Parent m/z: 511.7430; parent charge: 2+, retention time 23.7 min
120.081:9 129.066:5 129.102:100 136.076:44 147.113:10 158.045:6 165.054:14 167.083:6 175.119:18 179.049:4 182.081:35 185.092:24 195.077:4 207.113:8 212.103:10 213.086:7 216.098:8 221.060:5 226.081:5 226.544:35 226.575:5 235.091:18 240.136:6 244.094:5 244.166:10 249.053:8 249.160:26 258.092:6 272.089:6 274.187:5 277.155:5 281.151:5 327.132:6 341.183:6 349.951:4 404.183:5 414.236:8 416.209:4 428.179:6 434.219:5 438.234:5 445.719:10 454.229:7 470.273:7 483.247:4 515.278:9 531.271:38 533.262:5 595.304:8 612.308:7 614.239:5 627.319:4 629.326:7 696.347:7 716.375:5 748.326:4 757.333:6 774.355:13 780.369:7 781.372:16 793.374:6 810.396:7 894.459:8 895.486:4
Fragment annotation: y1 +Y at 182.081 | y2 +V at 281.151 | y5 +GEK at 595.304 | y6 +T at 696.347 | y7 +N at 810.396 | y8++ +P at 454.229 | b2 +DP at 213.086 | b3 +N at 327.132 | b4 +T at 428.179 | b6 +GE at 614.239 | y7-NH3 at 793.374 | y8-NH3++ at 445.719 | b2-H2O at 195.077 | a2 at 185.092 | int. GEKV at 414.236 | imm. Y at 136.076
Best candidate: DPNTGEKVY (firm, 99%)
Formula: C44H67N11O17
Calculated monoisotopic mass: 1021.4716 Da
Precursor mass error: -0.2 ppm
Matched intensity: 27%
From protein: Pyruvate, phosphate dikinase (Ferpe_0884, H9UBV4)
Observed mass: 1021.471 Da
Peptide ends: one end was not made by the enzyme

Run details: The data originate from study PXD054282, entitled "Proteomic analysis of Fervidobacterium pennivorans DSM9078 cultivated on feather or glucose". Biological source: Fervidobacterium pennivorans DSM 9078. Cleavage enzyme: trypsin. What were the spectra measured on? Orbitrap Exploris 480.